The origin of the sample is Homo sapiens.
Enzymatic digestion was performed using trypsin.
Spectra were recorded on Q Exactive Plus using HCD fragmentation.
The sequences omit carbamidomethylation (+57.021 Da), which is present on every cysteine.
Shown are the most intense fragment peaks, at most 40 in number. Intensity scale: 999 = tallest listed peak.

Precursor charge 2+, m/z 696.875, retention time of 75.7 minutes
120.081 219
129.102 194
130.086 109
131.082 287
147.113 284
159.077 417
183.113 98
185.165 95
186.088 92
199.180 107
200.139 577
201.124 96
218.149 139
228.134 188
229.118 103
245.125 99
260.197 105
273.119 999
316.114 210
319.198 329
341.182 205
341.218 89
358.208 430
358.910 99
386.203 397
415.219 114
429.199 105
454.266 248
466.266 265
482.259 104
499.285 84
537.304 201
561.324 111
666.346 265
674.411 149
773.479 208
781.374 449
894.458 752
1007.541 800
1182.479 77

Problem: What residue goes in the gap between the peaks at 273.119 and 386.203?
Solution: The gap amounts to 113.084; the matching residue is leucine or isoleucine (L/I) at residue mass 113.084.

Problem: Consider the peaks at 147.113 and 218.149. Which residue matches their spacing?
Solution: Observed 71.036, residue mass 71.037, matched to alanine (A).

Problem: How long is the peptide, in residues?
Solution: 13 residues in total.

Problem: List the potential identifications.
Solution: SANILLDEAFTAK
Match confidence: 99%

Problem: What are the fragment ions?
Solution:
273.119: b(3)
1007.541: y(9)
894.458: y(8)
200.139: y(2)-H2O
781.374: y(7)
358.208: a(4)
159.077: b(2)
386.203: b(4)
319.198: y(3)
131.082: a(2)
147.113: y(1)
466.266: y(4)
666.346: y(6)
120.081: imm F
316.114: internal DEA
537.304: y(5)
129.102: y(1)-H2O
228.134: internal NI
218.149: y(2)
130.086: y(1)-NH3
429.199: internal LDEA
482.259: b(5)-NH3
229.118: internal LD
245.125: a(3)
201.124: y(2)-NH3
186.088: internal AN
341.218: internal NIL
499.285: b(5)